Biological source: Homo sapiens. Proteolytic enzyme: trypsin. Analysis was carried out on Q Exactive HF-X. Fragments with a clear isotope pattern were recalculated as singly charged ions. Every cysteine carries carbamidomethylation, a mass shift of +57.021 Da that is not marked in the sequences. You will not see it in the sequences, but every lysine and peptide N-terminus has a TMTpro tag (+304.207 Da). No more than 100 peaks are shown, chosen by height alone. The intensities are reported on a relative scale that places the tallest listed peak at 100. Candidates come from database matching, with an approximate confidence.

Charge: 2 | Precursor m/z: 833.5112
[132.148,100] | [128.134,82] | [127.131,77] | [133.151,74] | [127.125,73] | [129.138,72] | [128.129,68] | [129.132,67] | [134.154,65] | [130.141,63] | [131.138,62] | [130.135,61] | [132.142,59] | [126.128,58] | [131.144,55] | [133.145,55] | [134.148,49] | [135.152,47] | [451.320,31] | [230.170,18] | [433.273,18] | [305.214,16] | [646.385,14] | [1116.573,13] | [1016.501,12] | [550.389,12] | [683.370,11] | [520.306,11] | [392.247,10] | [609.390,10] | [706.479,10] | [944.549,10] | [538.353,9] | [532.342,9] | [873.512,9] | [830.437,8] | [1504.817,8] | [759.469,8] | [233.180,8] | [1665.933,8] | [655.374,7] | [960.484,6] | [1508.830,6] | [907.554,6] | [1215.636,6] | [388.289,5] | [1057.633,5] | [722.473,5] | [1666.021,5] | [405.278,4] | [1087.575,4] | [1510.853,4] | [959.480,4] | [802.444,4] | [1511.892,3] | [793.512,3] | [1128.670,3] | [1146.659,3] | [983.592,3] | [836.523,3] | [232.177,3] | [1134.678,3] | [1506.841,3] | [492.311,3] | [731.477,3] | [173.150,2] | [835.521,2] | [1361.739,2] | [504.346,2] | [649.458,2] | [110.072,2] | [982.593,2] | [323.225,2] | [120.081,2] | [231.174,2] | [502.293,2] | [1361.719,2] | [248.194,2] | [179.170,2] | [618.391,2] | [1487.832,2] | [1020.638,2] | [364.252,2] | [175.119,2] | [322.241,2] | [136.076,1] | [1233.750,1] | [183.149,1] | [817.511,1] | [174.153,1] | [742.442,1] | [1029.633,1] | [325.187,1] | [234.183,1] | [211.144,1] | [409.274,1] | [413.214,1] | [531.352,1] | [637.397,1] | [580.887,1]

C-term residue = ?
It is lysine (K).

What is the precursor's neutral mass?
1665.008 Da, i.e. (m/z − 1.00728) × 2.

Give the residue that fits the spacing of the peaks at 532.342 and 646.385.
A gap of 114.043 fits asparagine (N), residue mass 114.043.

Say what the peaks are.
- 451.320: y1
- 538.353: y2
- 609.390: y3
- 722.473: y4
- 793.512: y5
- 907.554: y6
- 1020.638: y7
- 1134.678: y8
- 1233.750: y9
- 433.273: b1
- 532.342: b2
- 646.385: b3
- 759.469: b4
- 873.512: b5
- 944.549: b6
- 1057.633: b7
- 1128.670: b8
- 742.442: b4-NH3
- 405.278: a1
- 504.346: a2
- 618.391: a3
- 731.477: a4
- 1029.633: a7
- 1666.021: precursor
- 413.214: int NINA
- 305.214: cleaved tag
- 126.128: tag reporter
- 127.125: tag reporter
- 127.131: tag reporter
- 128.129: tag reporter
- 128.134: tag reporter
- 129.132: tag reporter
- 129.138: tag reporter
- 130.135: tag reporter
- 130.141: tag reporter
- 131.138: tag reporter
- 131.144: tag reporter
- 132.142: tag reporter
- 132.148: tag reporter
- 133.145: tag reporter
- 133.151: tag reporter
- 134.148: tag reporter
- 134.154: tag reporter
- 135.152: tag reporter

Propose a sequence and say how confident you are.
QVNINALASK
Confidence: 99%

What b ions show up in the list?
b1, b2, b3, b4, b5, b6, b7 and b8.

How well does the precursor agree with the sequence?
The calculated m/z is 833.5108, so the error is +0.5 ppm.

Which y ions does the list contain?
y1, y2, y3, y4, y5, y6, y7, y8 and y9.